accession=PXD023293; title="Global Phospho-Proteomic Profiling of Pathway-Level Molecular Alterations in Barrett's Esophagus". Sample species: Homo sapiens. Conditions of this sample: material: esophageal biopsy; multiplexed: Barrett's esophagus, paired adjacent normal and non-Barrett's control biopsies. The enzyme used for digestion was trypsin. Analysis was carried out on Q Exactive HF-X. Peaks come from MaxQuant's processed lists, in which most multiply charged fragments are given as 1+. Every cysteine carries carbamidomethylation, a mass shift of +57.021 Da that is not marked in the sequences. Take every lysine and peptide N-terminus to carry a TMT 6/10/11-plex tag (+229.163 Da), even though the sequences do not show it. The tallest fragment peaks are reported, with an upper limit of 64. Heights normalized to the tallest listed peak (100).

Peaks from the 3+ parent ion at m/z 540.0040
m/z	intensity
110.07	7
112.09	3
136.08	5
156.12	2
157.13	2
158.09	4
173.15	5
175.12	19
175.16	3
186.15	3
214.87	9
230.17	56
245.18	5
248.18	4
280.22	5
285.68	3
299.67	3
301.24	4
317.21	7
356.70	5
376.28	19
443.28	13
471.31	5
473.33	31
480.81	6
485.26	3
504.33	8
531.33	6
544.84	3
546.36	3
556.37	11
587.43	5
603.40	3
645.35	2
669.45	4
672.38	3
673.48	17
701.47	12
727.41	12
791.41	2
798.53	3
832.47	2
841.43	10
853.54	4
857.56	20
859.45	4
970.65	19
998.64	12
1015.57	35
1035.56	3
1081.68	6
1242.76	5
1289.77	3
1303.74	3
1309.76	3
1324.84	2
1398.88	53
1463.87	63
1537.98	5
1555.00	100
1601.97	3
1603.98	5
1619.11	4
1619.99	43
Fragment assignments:
  376.28 y1
  473.33 y2
  587.43 b1
  701.47 b2
  798.53 b3
  443.28 b4(2+)
  998.64 b5
  556.37 y3-64
  669.45 y4-64
  853.54 y6-64
  1081.68 b6-64
  673.48 a2
  970.65 a5
  230.17 whole tag
Proposed peptide: KNPSLM[+15.9949]PK
Certainty: very high, 98%
Mods: oxidation on M6
Mass error: +0.6 ppm
Cleavages seen: 7 of 7
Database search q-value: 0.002
Protein: FACT complex subunit SPT16 (SUPT16H, Q9Y5B9)
Location: 513-520
Neutral mass: 1616.990 Da
Peptide ends: one end was not made by the enzyme
Residues whose order the peaks leave open: none